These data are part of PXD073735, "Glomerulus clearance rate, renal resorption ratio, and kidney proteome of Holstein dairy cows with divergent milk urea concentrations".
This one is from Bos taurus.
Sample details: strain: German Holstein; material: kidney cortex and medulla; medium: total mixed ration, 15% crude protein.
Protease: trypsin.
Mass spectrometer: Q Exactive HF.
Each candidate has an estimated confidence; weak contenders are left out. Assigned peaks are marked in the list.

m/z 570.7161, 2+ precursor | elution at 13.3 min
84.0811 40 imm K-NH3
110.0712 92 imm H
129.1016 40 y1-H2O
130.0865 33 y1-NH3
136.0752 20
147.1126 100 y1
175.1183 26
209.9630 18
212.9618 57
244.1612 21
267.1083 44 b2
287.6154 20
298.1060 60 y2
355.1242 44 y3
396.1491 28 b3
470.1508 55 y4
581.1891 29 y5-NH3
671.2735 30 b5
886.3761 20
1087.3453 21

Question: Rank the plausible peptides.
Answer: HEEFQDGC(triox)K
Reliability: 0.90